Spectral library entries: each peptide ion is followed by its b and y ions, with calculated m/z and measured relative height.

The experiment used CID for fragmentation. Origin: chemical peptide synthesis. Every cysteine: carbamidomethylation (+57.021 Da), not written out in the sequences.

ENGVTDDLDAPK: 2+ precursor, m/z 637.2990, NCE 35
244.166[24] y2
301.114[5] b3
315.203[13] y3
329.674[3] y6^2
387.187[2] y7^2
400.183[9] b4
430.230[17] y4
437.711[5] y8^2
487.245[5] y9^2
501.230[6] b5
543.314[38] y5
572.778[20] y11^2
616.257[13] b6
658.341[11] y6
731.284[5] b7
773.368[31] y7
844.368[3] b8
874.415[100] y8
959.395[4] b9
973.484[7] y9
1030.505[16] y10
1127.485[4] b11
1144.548[2] y11

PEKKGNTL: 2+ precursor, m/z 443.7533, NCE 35
227.103[48] b2
233.150[10] y2
327.682[6] b6^2
330.706[4] y6^2
347.193[6] y3
355.198[12] b3
378.206[76] b7^2
395.227[8] y7^2
404.214[10] y4
483.293[6] b4
532.309[20] y5
540.314[4] b5
654.357[10] b6
660.404[100] y6
755.405[4] b7
789.446[26] y7

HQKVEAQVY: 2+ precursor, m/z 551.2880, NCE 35
182.081[10] y1
266.125[5] b2
281.150[8] y2
311.669[3] b5^2
347.188[5] b6^2
394.220[4] b3
409.208[2] y3
411.217[14] b7^2
460.751[100] b8^2
480.245[2] y4
482.759[2] y8^2
493.288[9] b4
622.331[10] b5
693.368[5] b6
708.356[2] y6
821.426[18] b7
836.451[9] y7
920.495[11] b8
964.510[7] y8

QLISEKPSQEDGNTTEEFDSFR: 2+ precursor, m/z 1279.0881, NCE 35
409.219[24] y3
442.266[2] b4
524.246[2] y4
571.309[2] b5
671.315[11] y5
699.404[2] b6
800.357[13] y6
814.892[1] b15^2
881.364[1] y15^2
929.400[7] y7
929.890[5] y16^2
993.937[31] y17^2
1011.547[2] b9
1030.448[5] y8
1058.459[5] y18^2
1074.982[2] b19^2
1101.975[20] y19^2
1131.495[6] y9
1140.589[3] b10
1158.517[11] y20^2
1215.059[7] y21^2
1245.538[5] y10
1255.616[29] b11
1302.560[100] y11
1417.587[14] y12
1546.629[7] y13
1674.688[2] y14
1757.819[3] b16
1761.720[2] y15
1858.773[61] y16
1886.861[2] b17
1986.868[4] y17

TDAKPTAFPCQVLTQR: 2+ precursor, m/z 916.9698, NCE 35
288.119[1] b3
404.225[3] y3
416.214[2] b4
501.263[1] y8^2
513.267[2] b5
517.309[2] y4
545.255[4] b10^2
609.285[1] b11^2
614.314[2] b6
616.378[6] y5
685.352[7] b7
709.366[21] y12^2
715.361[1] b13^2
744.436[3] y6
773.414[10] y13^2
808.932[87] y14^2
829.914[2] b15^2
832.420[19] b8
866.446[2] y15^2
904.467[4] y7
1001.520[56] y8
1148.588[36] y9
1217.562[1] b11
1219.625[9] y10
1316.630[2] b12
1320.673[4] y11
1417.726[100] y12
1429.714[3] b13
1658.821[2] b15

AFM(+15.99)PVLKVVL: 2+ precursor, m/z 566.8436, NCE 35
219.113[2] b2
231.170[11] y2
330.239[1] y3
366.148[31] b3
402.228[2] b7^2
451.762[12] b8^2
458.334[80] y4
463.201[2] b4
501.296[96] b9^2
531.325[5] y9^2
670.486[2] y6
675.353[17] b6
767.539[100] y7
803.448[5] b7
902.517[24] b8
914.574[5] y8
1001.585[12] b9

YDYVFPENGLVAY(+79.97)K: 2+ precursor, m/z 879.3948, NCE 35
279.098[5] b2
390.142[5] y2
442.161[26] b3
461.180[14] y3
535.750[3] y9^2
541.229[22] b4
560.248[5] y4
609.284[4] y10^2
658.818[1] y11^2
673.332[3] y5
688.298[44] b5
730.354[11] y6
740.350[15] y12^2
785.350[3] b6
797.863[2] y13^2
844.396[6] y7
914.393[4] b7
973.439[6] y8
1028.436[3] b8
1070.492[100] y9
1085.457[1] b9
1198.542[2] b10
1217.560[52] y10
1297.610[5] b11
1316.629[6] y11
1368.647[4] b12
1479.692[2] y12
1611.677[2] b13

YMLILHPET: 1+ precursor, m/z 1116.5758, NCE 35
346.161[6] y3
408.195[4] b3
483.220[7] y4
521.279[7] b4
596.304[4] y5
634.363[6] b5
709.388[2] y6
771.422[100] b6
822.472[2] y7
868.475[3] b7
997.518[13] b8

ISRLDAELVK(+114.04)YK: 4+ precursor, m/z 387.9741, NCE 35
147.113[2] y1
184.776[2] y3^3
201.123[2] b2
276.661[5] y3^2
293.171[4] b5^2
310.176[32] y2
322.187[1] y7^3
326.195[7] y4^2
393.211[9] b7^2
413.907[24] b10^3
449.753[45] b8^2
468.261[3] b11^3
479.268[100] y11^3
482.777[5] y7^2
499.287[5] b9^2
552.314[50] y3
585.336[2] b5
651.382[6] y4
656.373[2] b6
764.466[1] y5
785.415[17] b7
898.499[3] b8